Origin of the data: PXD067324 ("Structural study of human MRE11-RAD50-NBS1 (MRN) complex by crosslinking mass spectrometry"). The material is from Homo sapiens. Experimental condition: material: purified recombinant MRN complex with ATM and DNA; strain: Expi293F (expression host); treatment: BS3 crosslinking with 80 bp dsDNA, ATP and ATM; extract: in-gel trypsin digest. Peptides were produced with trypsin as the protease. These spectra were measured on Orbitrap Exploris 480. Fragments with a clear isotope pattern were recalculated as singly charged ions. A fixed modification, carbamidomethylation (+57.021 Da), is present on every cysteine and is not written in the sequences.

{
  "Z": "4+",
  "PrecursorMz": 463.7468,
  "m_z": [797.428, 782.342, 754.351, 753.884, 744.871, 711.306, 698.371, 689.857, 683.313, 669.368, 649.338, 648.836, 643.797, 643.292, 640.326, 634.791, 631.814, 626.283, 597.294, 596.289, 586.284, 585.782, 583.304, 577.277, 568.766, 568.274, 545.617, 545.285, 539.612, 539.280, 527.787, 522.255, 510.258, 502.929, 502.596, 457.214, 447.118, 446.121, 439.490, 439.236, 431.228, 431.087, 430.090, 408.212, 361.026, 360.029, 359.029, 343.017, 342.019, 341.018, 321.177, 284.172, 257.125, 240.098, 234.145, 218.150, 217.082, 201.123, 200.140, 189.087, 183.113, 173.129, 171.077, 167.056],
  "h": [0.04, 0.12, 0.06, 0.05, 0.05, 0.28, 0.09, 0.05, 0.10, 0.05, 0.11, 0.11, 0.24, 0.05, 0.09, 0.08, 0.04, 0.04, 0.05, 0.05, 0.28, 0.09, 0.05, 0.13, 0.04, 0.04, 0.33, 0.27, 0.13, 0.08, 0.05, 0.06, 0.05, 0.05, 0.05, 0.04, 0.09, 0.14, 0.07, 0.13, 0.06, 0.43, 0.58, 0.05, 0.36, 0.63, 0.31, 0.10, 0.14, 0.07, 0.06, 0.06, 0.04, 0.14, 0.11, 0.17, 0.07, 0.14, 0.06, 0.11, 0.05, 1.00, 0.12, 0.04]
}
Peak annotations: a2 173.129; b2 201.123; y10^2 iso1 649.338; y10^2 648.836; y10-NH3^2 640.326; y11^2 698.371; b5-NH3 539.280; y2 284.172; y12-NH3^2 753.884; y5 669.368; b10-H2O^2 583.304; b2-H2O 183.113; y11-NH3^2 689.857; y8^2 527.787; y6 797.428
Call: TVQQVNQEKQEKQHK
Estimated probability: 0.99
Elemental formula: C77H130N26O27; Precursor error: -1.0 ppm; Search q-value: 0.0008